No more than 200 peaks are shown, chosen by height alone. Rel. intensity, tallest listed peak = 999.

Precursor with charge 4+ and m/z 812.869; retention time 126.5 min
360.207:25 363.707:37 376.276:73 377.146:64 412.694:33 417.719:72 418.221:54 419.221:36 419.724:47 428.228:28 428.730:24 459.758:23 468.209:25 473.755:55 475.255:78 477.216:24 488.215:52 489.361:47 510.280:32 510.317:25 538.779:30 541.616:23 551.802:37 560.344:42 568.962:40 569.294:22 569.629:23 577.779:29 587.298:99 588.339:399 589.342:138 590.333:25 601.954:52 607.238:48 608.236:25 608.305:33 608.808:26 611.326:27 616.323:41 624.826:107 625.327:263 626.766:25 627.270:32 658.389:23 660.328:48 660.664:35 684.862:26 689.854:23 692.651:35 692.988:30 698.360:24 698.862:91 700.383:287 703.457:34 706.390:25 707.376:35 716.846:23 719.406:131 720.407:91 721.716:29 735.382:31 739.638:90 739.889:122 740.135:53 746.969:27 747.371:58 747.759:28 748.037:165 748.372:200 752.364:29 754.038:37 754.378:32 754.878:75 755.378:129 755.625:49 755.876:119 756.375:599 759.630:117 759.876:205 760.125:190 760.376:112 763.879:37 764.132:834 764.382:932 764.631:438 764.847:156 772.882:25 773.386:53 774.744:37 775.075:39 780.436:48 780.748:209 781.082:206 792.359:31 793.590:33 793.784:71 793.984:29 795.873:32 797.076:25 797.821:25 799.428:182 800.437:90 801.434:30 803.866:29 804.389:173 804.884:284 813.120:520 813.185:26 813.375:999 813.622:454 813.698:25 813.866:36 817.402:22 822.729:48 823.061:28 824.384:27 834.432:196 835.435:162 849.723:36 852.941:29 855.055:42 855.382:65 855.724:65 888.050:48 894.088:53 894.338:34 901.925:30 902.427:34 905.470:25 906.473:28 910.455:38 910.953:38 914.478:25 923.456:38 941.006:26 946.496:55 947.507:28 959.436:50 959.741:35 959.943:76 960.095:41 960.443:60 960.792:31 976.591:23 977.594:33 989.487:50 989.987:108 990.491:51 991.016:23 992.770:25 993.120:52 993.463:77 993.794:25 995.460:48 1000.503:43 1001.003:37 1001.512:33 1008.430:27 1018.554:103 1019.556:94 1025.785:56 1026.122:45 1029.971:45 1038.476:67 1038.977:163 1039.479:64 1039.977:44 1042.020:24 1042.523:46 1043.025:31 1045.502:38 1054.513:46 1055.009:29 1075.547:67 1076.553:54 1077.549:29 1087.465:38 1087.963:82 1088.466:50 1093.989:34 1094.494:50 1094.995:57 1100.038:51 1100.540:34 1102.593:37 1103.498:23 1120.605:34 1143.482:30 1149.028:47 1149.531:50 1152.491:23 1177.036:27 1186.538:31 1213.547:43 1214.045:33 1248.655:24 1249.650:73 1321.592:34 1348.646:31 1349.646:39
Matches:
1. (+229.16)-MNIPNFESADT(+79.97)LK(+229.16)T(+79.97)DES(+79.97)FHVVR | toss-up, 45%
2. (+229.16)-MNIPNFES(+79.97)ADTLK(+229.16)T(+79.97)DES(+79.97)FHVVR | long shot, 35%
3. something else | long shot, 20%
The peaks do not settle the modification site.
Fragment ions under the best match: y6-H3PO4++ at 363.707 | y6++ at 412.694 | y7-H3PO4++ at 428.228 | y7-H3PO4++ M+1 at 428.730 | y7-H2O++ at 468.209 | b2 at 475.255 | y7++ at 477.216 | y4 at 510.317 | a3 at 560.344 | b3 at 588.339 | b3 M+1 at 589.342 | y10-H3PO4++ at 754.878 | y10-H3PO4++ M+1 at 755.378 | y10-H3PO4++ M+2 at 755.876 | b5 at 799.428 | b5 M+1 at 800.437 | b5 M+2 at 801.434 | y10++ at 803.866 | y6 at 824.384 | y12-H3PO4++ at 901.925 | y12-H3PO4++ M+1 at 902.427 | b6 at 946.496 | b6 M+1 at 947.507 | y13-H3PO4++ at 959.436 | y13-H3PO4++ M+1 at 959.943 | y13-H3PO4++ M+2 at 960.443 | b13++ at 1000.503 | b13++ M+1 at 1001.003 | b13++ M+2 at 1001.512 | y13++ at 1008.430 | y15-H3PO4++ at 1038.476 | y15-H3PO4++ M+1 at 1038.977 | y15-H3PO4++ M+2 at 1039.479 | y15-H3PO4++ M+3 at 1039.977 | b14-H3PO4++ at 1042.020 | b14-H3PO4++ M+1 at 1042.523 | b14-H3PO4++ M+2 at 1043.025 | b7 at 1075.547 | b7 M+1 at 1076.553 | b7 M+2 at 1077.549 | y15++ at 1087.465 | y15++ M+1 at 1087.963 | y15++ M+2 at 1088.466 | y16-NH3++ at 1143.482 | b10 at 1348.646 | b10 M+1 at 1349.646

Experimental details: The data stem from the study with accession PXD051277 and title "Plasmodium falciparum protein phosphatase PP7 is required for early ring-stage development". Sampled organism(s): Plasmodium falciparum 3D7. Experimental condition: strain: 3D7 DiCre PP7-HA:loxP; material: schizonts (saponin-lysed parasite pellet); medium: RPMI 1640 with Albumax II in human erythrocytes; extract: SMOAC phosphopeptide enrichment, basic reversed-phase fractionation; tmt channels: vehicle (DMSO) vs rapamycin-induced PP7 disruption, 5 each; fraction: fraction 4. Protease: trypsin. These are CID spectra acquired on Orbitrap Eclipse.